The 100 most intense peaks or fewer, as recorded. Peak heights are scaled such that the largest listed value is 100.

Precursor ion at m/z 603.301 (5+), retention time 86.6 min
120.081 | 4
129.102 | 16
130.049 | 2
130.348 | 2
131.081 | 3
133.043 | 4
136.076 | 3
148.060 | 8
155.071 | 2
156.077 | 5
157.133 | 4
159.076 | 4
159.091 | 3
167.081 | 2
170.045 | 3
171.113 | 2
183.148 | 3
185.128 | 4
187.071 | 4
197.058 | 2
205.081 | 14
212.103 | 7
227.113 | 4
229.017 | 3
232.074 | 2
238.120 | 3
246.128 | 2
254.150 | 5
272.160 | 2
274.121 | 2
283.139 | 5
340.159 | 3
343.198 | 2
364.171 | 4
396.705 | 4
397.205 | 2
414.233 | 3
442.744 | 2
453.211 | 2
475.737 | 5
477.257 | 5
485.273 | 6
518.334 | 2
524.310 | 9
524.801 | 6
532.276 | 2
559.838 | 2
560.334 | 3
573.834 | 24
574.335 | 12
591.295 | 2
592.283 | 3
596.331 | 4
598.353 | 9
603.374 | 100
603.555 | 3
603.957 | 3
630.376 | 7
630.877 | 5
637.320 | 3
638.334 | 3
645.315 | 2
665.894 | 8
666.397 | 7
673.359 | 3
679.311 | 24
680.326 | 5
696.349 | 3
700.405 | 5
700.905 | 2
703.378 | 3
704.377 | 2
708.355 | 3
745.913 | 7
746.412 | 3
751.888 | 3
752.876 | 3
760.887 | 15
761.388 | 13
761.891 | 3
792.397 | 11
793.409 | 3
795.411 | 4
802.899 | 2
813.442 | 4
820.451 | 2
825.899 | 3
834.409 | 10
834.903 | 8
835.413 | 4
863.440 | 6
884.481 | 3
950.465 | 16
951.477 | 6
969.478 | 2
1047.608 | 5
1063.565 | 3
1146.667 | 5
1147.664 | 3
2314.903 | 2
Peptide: KVADALTNAVAHVDDM(+15.99)PNALSALSDLHAH [0.99]
Mods: oxidation on M16; Formula: C128H206N38O44S; Theoretical neutral mass: 3011.4771 Da; Explained intensity: 34%; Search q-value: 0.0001; Protein match: Hemoglobin subunit alpha (HBA1, P69905); Position in protein: 62-90
Ions assigned: y1+ 156.077 | y2+ 227.113 | ALS-H2O internal 254.150 | ALS internal 272.160 | PNA internal 283.139 | y6++ 340.159 | ALSA internal 343.198 | y3+ 364.171 | y7++ 396.705 | y7++ isotope 397.205 | b4+ 414.233 | b9++ 442.744 | SDLH internal 453.211 | y9++ 475.737 | y4+ 477.257 | b5+ 485.273 | y10++ 532.276 | y5+ 592.283 | b12++ 596.331 | b6+ 598.353 | y13++ 673.359 | y6+ 679.311 | b14++ 703.378 | b15-H2O++ 751.888 | b15++ 760.887 | b15++ isotope 761.388 | b15++ 2nd isotope 761.891 | y7+ 792.397 | b8+ 813.442 | b16-NH3++ 825.899 | b16++ 834.409 | y8+ 863.440 | b9+ 884.481 | y9+ 950.465 | y10+ 1063.565

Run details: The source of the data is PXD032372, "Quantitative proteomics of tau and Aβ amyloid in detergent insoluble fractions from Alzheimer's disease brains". The material is from Homo sapiens. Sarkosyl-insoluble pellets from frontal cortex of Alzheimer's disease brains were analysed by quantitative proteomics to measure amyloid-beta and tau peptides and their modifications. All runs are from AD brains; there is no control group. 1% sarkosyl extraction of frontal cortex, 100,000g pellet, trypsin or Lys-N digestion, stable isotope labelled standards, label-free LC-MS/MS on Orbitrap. Conditions of this sample: material: frontal cortex; clinical group: Alzheimer's disease. Digestion protease: Lys-N. Measured on Orbitrap Eclipse (HCD).